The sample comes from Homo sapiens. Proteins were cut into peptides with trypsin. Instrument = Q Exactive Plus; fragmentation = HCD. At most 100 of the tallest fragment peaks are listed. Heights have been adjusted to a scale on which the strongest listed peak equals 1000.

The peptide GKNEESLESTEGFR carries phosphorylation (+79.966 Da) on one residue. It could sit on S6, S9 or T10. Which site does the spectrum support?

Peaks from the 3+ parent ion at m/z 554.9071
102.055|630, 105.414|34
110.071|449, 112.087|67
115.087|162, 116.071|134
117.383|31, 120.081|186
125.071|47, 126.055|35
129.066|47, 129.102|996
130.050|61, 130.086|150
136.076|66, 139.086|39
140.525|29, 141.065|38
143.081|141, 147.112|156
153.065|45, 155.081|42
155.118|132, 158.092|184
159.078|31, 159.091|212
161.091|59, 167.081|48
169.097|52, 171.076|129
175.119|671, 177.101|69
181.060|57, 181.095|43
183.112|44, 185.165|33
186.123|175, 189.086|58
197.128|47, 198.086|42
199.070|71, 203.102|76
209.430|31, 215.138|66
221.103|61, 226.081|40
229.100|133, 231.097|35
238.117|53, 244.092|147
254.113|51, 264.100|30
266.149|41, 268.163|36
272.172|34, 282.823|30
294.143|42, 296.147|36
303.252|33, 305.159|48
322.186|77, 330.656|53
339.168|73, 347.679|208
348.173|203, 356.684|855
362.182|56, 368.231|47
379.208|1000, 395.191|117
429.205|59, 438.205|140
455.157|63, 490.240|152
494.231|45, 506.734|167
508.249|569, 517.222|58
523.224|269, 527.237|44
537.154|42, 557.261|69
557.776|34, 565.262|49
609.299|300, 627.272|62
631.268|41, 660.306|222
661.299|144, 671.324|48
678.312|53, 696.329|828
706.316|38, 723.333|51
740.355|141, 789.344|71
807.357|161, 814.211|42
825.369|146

ion(s): y6 at 696.329 and y7 at 825.369 | fits: S6 | does not fit: S9. When tested against y5 at 609.299, y6 at 696.329 and y7 at 825.369, the placement at S6 holds and the placement at T10 does not. Site: S6. Peptide: GKNEES(ph)LESTEGFR.

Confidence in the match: near certain, 99%
Peak identities: 379.208 (y3), 696.329 (y6), 175.119 (y1), 102.055 (immonium E), 508.249 (y4), 609.299 (y5), 120.081 (immonium F), 158.092 (y1-NH3), 186.123 (b2), 807.357 (y7-H2O), 490.240 (y4-H2O), 825.369 (y7), 740.355 (b7-H3PO4), 322.186 (y2), 112.087 (immonium R-NH3), 627.272 (b6-H3PO4), 429.205 (b4), 362.182 (y3-NH3), 678.312 (y6-H2O), 169.097 (b2-NH3), 296.147 (y5-H2O²⁺), 272.172 (a3)